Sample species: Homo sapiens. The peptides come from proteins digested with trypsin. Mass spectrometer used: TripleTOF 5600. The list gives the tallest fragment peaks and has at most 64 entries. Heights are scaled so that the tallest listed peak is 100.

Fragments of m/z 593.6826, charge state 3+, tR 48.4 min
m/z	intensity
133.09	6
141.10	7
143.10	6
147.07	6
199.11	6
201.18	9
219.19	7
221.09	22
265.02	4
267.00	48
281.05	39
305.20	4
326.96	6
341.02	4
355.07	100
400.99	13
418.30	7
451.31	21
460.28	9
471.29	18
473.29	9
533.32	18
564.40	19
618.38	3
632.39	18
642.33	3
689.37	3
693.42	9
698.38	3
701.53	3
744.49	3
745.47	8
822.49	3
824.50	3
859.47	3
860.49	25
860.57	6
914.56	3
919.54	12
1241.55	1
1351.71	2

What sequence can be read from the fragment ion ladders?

The neutral mass is 1778.026 Da for the 3+ precursor at m/z 593.6826.

Start at 19.018 (water plus a proton) and follow the y series from the C-terminus:
y1 451.31: +432.29 = K(+304.21)
y2 564.40: +113.09 = L/I
y4 822.49: +258.09 = perhaps E + E
y5 919.54: +97.05 = P
Intact peptide (MH+) less the final y ion: 859.49 = a gap, not read here

b-ion ladder, read starting at the N-terminus, from a single proton (1.007):
b1 418.30: +417.29 = L/I with the terminal +304.21
b2 533.32: +115.02 = D
b3 632.39: +99.07 = V
b4 745.47: +113.08 = L/I
b5 860.49: +115.02 = D

Putting the steps together: (+304.21)-LDVLDP<gap 258.09>LK(+304.21). This is not a full sequence. Read L as L or I.

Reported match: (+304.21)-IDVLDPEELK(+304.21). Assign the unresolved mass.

- EE: calculated 258.085, observed 258.09
Peptide mass: 1778.029 Da (calculated).

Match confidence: 0.99
Ion assignments: 451.31 is y1, 564.40 is y2, 822.49 is y4, 919.54 is y5, 460.28 is y5^2, 418.30 is b1, 533.32 is b2, 632.39 is b3, 745.47 is b4, 860.49 is b5